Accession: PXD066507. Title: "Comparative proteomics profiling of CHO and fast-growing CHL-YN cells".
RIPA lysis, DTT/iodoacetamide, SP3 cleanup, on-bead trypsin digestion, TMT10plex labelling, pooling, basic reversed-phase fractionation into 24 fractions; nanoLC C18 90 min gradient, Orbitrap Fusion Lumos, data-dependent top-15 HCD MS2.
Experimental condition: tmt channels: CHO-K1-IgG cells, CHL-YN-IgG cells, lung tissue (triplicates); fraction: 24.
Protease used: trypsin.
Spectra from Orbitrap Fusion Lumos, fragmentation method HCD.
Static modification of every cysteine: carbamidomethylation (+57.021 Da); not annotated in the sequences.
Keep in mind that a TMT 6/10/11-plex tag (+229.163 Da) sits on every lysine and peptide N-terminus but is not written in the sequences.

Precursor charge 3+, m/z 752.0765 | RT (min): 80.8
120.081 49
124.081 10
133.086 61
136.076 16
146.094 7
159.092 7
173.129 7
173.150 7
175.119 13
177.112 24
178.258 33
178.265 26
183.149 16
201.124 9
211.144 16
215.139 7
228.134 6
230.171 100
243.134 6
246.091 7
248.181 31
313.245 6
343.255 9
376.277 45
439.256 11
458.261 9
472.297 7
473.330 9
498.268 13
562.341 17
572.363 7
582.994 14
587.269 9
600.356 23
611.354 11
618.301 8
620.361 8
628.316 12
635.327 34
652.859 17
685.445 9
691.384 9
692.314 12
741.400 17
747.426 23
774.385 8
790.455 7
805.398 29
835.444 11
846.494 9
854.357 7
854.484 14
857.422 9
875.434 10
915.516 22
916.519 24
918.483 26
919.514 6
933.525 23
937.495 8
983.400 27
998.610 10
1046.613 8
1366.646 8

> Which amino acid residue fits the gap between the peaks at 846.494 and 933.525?
Observed 87.031, residue mass 87.032, matched to serine (S).

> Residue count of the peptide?
Residues: 17.

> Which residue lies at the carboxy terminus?
Histidine (H)

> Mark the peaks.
{"635.327": "y_5", "835.444": "y_7 +SI", "343.255": "b_1 +L", "472.297": "b_2 +E", "600.356": "b_3 +Q", "747.426": "b_4 +F", "846.494": "b_5 +V", "933.525": "b_6 +S", "1046.613": "b_7 +I", "618.301": "y_5-NH3", "915.516": "b_6-H2O", "572.363": "a_3", "120.081": "immonium F", "230.171": "intact tag", "916.519": "b_6-H2O M+1"}

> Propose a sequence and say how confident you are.
LEQFVSILMESIPPREH
Match probability: 99%
Also possible: none

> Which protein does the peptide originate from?
Purine nucleoside phosphorylase (Pnp, A0A061ILE8), residues 328 to 344; the same sequence is also encoded elsewhere (other genes: 1).

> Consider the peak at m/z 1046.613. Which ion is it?
m/z 1046.613 is b_7: the first 7 residues (LEQFVSI), charge 1+.

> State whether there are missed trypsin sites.
Yes, 1; the enzyme did not cut after R15.